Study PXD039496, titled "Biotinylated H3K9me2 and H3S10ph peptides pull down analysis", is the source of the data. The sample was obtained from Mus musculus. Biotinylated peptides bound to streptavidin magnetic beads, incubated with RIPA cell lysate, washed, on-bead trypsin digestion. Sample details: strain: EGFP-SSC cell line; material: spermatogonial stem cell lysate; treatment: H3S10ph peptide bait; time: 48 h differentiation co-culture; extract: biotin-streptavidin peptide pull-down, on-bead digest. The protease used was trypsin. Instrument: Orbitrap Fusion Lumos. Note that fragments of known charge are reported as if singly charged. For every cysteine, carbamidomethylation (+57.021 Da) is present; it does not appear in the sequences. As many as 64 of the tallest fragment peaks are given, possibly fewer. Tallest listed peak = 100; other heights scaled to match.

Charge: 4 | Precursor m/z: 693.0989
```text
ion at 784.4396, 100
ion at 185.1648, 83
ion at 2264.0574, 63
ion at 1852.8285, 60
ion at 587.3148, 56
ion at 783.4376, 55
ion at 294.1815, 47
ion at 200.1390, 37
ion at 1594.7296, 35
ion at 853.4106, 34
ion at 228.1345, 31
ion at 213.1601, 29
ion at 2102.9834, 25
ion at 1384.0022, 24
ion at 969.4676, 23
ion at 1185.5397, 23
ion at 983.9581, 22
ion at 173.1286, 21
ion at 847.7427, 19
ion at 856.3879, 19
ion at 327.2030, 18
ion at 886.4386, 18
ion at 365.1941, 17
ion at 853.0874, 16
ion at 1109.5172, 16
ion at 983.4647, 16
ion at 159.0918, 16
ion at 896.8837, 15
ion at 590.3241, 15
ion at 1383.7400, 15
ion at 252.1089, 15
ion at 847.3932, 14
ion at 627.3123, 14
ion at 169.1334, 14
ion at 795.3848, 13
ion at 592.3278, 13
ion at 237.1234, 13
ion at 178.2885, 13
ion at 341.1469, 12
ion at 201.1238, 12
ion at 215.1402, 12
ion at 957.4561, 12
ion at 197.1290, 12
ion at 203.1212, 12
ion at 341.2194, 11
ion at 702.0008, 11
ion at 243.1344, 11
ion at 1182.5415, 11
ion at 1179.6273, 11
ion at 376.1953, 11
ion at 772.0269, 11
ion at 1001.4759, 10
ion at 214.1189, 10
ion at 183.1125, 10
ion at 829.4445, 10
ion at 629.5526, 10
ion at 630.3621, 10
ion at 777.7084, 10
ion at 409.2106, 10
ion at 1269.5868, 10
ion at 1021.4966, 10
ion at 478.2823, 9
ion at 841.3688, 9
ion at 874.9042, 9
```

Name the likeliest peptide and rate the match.
  LVNIINHIGNSPNGGHYINDAFDFK (confidence 99%)

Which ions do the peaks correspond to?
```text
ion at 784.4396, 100 ?
ion at 185.1648, 83 a2+
ion at 2264.0574, 63 ?
ion at 1852.8285, 60 y17+
ion at 587.3148, 56 ?
ion at 783.4376, 55 ?
ion at 294.1815, 47 y2+
ion at 200.1390, 37 ?
ion at 1594.7296, 35 y14+
ion at 853.4106, 34 ?
ion at 228.1345, 31 ?
ion at 213.1601, 29 b2+
ion at 2102.9834, 25 y19+
ion at 1384.0022, 24 ?
ion at 969.4676, 23 y8+
ion at 1185.5397, 23 ?
ion at 983.9581, 22 y18++ iso1
ion at 173.1286, 21 ?
ion at 847.7427, 19 ?
ion at 856.3879, 19 y7+
ion at 327.2030, 18 b3+
ion at 886.4386, 18 ?
ion at 365.1941, 17 int INH
ion at 853.0874, 16 y23+++
ion at 1109.5172, 16 ?
ion at 983.4647, 16 y18++
ion at 159.0918, 16 ?
ion at 896.8837, 15 ?
ion at 590.3241, 15 ?
ion at 1383.7400, 15 ?
ion at 252.1089, 15 int GGH
ion at 847.3932, 14 ?
ion at 627.3123, 14 y5+
ion at 169.1334, 14 ?
ion at 795.3848, 13 ?
ion at 592.3278, 13 ?
ion at 237.1234, 13 ?
ion at 178.2885, 13 ?
ion at 341.1469, 12 ?
ion at 201.1238, 12 ?
ion at 215.1402, 12 ?
ion at 957.4561, 12 ?
ion at 197.1290, 12 ?
ion at 203.1212, 12 ?
ion at 341.2194, 11 int NII
ion at 702.0008, 11 ?
ion at 243.1344, 11 ?
ion at 1182.5415, 11 ?
ion at 1179.6273, 11 ?
ion at 376.1953, 11 ?
ion at 772.0269, 11 ?
ion at 1001.4759, 10 ?
ion at 214.1189, 10 ?
ion at 183.1125, 10 ?
ion at 829.4445, 10 ?
ion at 629.5526, 10 ?
ion at 630.3621, 10 ?
ion at 777.7084, 10 ?
ion at 409.2106, 10 y3+
ion at 1269.5868, 10 y10+
ion at 1021.4966, 10 ?
ion at 478.2823, 9 ?
ion at 841.3688, 9 y15++
ion at 874.9042, 9 ?
```

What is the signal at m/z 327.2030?
The peak at m/z 327.2030 belongs to b3+, i.e. the first 3 residues (LVN), charge 1+.